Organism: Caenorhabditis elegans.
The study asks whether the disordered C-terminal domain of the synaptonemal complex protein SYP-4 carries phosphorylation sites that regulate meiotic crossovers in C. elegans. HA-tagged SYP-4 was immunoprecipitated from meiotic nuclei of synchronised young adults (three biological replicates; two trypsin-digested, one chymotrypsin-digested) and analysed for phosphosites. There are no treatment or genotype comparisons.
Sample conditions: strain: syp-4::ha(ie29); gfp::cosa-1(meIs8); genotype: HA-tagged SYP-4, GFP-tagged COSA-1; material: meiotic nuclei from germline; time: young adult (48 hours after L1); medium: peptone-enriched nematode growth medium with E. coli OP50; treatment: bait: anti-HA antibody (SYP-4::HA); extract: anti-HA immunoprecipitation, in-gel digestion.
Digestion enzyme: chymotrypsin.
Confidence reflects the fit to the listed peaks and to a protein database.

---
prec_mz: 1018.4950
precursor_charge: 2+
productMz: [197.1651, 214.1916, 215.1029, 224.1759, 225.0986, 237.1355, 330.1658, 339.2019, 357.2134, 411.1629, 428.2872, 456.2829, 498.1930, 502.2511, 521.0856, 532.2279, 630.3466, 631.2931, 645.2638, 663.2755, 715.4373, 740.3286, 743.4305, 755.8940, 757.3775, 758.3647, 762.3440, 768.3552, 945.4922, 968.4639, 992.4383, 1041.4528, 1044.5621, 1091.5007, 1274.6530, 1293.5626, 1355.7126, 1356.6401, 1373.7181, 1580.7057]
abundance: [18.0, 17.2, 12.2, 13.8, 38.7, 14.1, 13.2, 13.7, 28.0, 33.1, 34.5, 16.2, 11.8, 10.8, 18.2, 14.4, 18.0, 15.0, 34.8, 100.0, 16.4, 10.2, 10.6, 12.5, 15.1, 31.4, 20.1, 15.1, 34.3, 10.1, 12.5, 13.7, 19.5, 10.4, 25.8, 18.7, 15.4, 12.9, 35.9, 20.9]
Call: KLDVSSISDVTEVHSADSF
Chance of being right: 99%
Monoisotopic mass: 2034.9746 Da
Cleavages seen: 9 of 18
Protein: Probable electron transfer flavoprotein subunit alpha, mitochondrial (F27D4.1, Q93615)
Protein positions: 127-145
Organism: Caenorhabditis elegans
Observed mass: 2034.975 Da
Specificity: one end was not made by the enzyme
Order not fixed by the main ion series: K1-D3, S8-D9, T11-E12, S15-F19
Annotated peaks: a2 214.1916; DV internal 215.1029; b2-H2O 224.1759; HS internal 225.0986; VH internal 237.1355; VTE internal 330.1658; b3-H2O 339.2019; b3 357.2134; HSAD internal 411.1629; a4 428.2872; b4 456.2829; b6 630.3466; y6-H2O 645.2638; y6 663.2755; a7 715.4373; b7 743.4305; b14++ 755.8940; y7 762.3440; b9 945.4922; y9 992.4383; b10 1044.5621; y10 1091.5007; b12 1274.6530; y12 1293.5626; b13-H2O 1355.7126; b13 1373.7181; y15 1580.7057